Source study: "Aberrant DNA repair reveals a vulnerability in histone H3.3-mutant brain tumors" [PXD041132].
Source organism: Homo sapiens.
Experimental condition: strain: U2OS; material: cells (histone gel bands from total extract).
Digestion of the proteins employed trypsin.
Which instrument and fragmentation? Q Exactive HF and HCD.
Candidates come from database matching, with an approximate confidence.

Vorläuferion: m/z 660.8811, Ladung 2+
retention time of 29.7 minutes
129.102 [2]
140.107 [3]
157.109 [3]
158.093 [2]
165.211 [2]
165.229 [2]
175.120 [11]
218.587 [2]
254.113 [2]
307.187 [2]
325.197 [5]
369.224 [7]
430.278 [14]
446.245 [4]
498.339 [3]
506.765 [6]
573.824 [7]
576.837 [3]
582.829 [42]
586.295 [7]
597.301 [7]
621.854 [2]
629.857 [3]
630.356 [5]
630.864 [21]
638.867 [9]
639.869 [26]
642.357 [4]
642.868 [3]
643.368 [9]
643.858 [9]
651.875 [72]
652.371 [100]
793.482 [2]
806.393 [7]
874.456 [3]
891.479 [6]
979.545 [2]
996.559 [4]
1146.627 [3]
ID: APRPTRPDK[+56.0262]AR
Confidence: very likely
Alternatives: nothing close
Modifications: propionylation on K9
Precursor error: +4.1 ppm
Intensity explained: 58%
Cleavages seen: 5 of 10
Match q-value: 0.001
Protein match: Large ribosomal subunit protein eL15 (RPL15, P61313)
Protein positions: 39-49
Protein's organism: Homo sapiens
Measured neutral mass: 1319.748 Da
Order taken from the database: A1-P2, P4-R6, P7-D8, K9-A10
Explained peaks:
| m/z | ion |
|---|---|
| 175.120 | y1 |
| 430.278 | y3 |
| 642.357 | y5 |
| 996.559 | y8 |
| 576.837 | y9^2 |
| 325.197 | b3 |
| 891.479 | b8 |
| 446.245 | b8^2 |
| 1146.627 | b10 |
| 573.824 | b10^2 |
| 157.109 | y1-H2O |
| 158.093 | y1-NH3 |
| 979.545 | y8-NH3 |
| 307.187 | b3-H2O |
| 874.456 | b8-NH3 |
| 651.875 | parent-H2O^2 |
| 652.371 | parent-NH3^2 |